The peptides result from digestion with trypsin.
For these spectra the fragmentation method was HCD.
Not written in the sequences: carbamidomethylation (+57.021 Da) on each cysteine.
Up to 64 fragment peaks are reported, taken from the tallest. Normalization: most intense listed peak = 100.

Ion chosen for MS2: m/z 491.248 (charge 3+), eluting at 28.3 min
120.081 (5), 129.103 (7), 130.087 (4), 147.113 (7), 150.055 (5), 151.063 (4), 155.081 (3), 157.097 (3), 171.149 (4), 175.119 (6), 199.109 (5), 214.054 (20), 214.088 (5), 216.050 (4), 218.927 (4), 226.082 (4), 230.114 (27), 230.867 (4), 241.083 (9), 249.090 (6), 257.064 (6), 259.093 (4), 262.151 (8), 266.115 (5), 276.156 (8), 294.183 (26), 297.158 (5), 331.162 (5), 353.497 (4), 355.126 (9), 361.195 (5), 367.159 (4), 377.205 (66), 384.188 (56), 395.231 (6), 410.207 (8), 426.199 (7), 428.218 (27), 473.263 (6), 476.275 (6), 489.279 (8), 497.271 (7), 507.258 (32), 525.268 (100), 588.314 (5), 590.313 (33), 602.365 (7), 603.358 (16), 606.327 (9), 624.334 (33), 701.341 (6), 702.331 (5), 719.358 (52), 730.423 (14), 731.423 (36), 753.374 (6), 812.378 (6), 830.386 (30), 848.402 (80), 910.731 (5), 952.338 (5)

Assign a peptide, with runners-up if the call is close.
TQTPPVEENVTQ(deam)K, high, 99%

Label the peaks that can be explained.
129.103 is y1-H2O, 130.087 is y1-NH3, 147.113 is y1, 199.109 is TP internal, 230.114 is b2, 241.083 is EE-H2O internal, 259.093 is EE internal, 276.156 is y2, 294.183 is PPV internal, 331.162 is b3, 377.205 is y3, 395.231 is TPPV internal, 410.207 is b4-H2O, 428.218 is b4, 476.275 is y4, 497.271 is a5, 507.258 is b5-H2O, 525.268 is b5, 590.313 is y5, 606.327 is b6-H2O, 624.334 is b6, 701.341 is y6-H2O, 702.331 is y6-NH3, 719.358 is y6, 753.374 is b7, 830.386 is y7-H2O, 848.402 is y7

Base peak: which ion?
For m/z 525.268, the assignment is b5: the first 5 residues (TQTPP), charge 1+.